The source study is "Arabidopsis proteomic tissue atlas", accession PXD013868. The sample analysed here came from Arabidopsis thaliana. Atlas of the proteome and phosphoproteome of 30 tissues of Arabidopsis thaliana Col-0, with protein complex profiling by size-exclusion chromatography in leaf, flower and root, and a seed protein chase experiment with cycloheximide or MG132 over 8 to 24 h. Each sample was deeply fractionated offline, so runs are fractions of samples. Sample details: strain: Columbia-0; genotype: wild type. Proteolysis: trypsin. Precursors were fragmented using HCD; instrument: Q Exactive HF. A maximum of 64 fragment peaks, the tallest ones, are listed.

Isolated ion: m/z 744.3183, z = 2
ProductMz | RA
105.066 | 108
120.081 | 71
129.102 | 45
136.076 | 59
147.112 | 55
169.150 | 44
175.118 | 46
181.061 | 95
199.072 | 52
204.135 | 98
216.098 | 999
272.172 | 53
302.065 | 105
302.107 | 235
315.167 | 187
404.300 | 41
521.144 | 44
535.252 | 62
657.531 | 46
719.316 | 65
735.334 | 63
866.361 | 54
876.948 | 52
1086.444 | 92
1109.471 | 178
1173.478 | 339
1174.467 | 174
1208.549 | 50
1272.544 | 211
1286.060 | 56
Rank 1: SQVSGYM[Oxidation]GDDDLGK
ID confidence: 0.99
Formula: C60H94N16O26S | Explained intensity: 66% | Backbone bonds with an ion: 7 of 13 | Residues whose order the peaks leave open: S1-Q2, G5-Y6, G8-L12
What each peak is: 129.102 [y1-H2O], 136.076 [immonium Y], 147.112 [y1], 199.072 [b2-NH3], 204.135 [y2], 216.098 [b2], 315.167 [b3], 719.316 [y7], 866.361 [y8], 1086.444 [y10], 1109.471 [y11-CH4SO], 1173.478 [y11], 1208.549 [y12-CH4SO], 1272.544 [y12]